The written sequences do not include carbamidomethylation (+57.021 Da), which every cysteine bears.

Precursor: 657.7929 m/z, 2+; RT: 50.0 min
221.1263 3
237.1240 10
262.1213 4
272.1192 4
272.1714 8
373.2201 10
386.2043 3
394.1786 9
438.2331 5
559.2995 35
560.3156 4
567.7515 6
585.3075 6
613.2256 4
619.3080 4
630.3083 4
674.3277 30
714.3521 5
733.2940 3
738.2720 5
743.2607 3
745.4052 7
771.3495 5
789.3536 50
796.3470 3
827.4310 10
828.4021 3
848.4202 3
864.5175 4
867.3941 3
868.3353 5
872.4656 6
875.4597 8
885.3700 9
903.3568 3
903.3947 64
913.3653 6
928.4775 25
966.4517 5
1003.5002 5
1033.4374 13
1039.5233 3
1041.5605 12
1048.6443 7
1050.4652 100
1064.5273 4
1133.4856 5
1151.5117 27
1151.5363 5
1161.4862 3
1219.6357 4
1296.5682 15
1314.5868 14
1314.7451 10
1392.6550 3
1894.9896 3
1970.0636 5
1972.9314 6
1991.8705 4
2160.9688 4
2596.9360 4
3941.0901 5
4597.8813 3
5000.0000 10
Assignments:
* 1050.4652 = y8+
* 903.3947 = y7+
* 789.3536 = y6+
* 559.2995 = y4+
* 674.3277 = y5+
* 1151.5117 = y9+
* 1033.4374 = y8-NH3+
* 237.1240 = a2+
* 373.2201 = y3+
* 394.1786 = b3-H2O+
* 272.1714 = y2+
* 567.7515 = y9-NH3++
* 738.2720 = b6-H2O+
* 771.3495 = y6-H2O+
* 262.1213 = internal-FN
Ranking:
1. YTFNDDWTPR	99%
Chemical formula: C60H79N15O19 | Bonds covered: 8 of 9 | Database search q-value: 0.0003 | Precursor neutral mass: 1313.571 Da | Order not shown by the fragments: P9-R10

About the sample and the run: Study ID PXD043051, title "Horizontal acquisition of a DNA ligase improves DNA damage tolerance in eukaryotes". Organism: Adineta vaga. Recorded for this sample: material: whole animal soluble protein extract. Enzymatic digestion was performed using trypsin. Analysis was carried out on timsTOF Pro.